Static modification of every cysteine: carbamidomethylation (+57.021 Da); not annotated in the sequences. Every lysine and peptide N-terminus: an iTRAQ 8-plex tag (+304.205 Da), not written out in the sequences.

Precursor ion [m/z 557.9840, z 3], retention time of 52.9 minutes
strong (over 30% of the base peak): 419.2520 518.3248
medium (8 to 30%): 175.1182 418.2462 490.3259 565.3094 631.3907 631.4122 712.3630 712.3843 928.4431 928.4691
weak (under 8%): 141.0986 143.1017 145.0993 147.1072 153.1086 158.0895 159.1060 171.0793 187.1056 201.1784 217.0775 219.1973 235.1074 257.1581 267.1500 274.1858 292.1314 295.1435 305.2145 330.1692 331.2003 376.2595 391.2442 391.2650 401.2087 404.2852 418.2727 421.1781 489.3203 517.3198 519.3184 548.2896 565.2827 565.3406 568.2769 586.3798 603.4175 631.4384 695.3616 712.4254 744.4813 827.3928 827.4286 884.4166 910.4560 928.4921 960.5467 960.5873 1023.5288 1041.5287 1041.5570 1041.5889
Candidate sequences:
- NVLITDFFGSVR (confidence 0.99)
Modified residues: only the fixed ones; Theoretical neutral mass: 1670.9299 Da; Matched intensity: 70%; Bonds covered: 10 of 11; Order not shown by the fragments: G9-S10
Fragment annotation: 158.0895 [y1-NH3] | 175.1182 [y1] | 187.1056 [internal SV] | 257.1581 [y2-NH3] | 267.1500 [internal FF-CO] | 274.1858 [y2] | 295.1435 [internal FF] | 391.2650 [a1] | 401.2087 [y4-NH3] | 418.2462 [y4] | 419.2520 [b1] | 490.3259 [a2] | 518.3248 [b2] | 548.2896 [y5-NH3] | 565.3094 [y5] | 603.4175 [a3] | 631.4122 [b3] | 695.3616 [y6-NH3] | 712.3843 [y6] | 744.4813 [b4] | 827.3928 [y7] | 910.4560 [y8-H2O] | 928.4431 [y8] | 960.5467 [b6] | 1023.5288 [y9-H2O] | 1041.5287 [y9]

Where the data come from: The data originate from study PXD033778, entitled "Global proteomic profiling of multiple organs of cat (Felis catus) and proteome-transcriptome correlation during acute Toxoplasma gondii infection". Derived from Felis catus. Conditions of this sample: time: 7 days post-infection. Proteins were digested with trypsin. Run on TripleTOF 5600.